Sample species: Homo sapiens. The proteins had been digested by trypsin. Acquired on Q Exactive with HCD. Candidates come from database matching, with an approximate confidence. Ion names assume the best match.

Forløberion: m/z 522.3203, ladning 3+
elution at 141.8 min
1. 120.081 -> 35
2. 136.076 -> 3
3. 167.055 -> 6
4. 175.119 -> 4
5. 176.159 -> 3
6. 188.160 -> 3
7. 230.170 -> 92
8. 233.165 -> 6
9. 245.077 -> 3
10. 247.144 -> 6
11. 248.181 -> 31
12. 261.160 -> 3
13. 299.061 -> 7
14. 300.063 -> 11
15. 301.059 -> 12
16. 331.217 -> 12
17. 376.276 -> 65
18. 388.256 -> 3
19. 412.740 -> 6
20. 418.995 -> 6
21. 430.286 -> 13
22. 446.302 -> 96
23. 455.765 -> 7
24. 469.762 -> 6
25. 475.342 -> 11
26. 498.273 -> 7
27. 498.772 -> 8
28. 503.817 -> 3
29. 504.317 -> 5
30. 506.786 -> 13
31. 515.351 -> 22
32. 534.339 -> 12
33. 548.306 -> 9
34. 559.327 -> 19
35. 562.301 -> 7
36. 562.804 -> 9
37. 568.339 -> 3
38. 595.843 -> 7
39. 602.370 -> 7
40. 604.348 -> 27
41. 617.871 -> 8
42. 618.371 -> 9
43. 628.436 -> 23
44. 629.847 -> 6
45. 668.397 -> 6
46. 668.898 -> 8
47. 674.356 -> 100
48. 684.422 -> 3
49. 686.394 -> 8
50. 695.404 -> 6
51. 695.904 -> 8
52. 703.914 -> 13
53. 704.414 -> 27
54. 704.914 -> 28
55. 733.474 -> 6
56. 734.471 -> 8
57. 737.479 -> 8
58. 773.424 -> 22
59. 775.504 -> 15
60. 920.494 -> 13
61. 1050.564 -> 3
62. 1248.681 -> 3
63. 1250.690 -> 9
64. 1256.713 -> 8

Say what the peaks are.
- imm. F, 120.081
- intact tag, 230.170
- FL-CO internal, 233.165
- ED internal, 245.077
- VF internal, 247.144
- FL internal, 261.160
- b1, 331.217
- y1, 376.276
- y4-NH3^2, 388.256
- b2, 430.286
- y5^2, 446.302
- y6^2, 503.817
- y2-NH3, 515.351
- b3, 559.327
- y7^2, 568.339
- y8^2, 617.871
- y8^2+i, 618.371
- y3-NH3, 628.436
- b4, 674.356
- b5, 773.424
- y4-NH3, 775.504
- b6, 920.494

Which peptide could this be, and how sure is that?
[TMT6plex]-TVEDVFLRK[TMT6plex]
How sure: high, 99%

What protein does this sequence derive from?
Small ribosomal subunit protein uS3m (MRPS24, Q96EL2), residues 86 to 94.

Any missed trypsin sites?
1 altogether: after R8.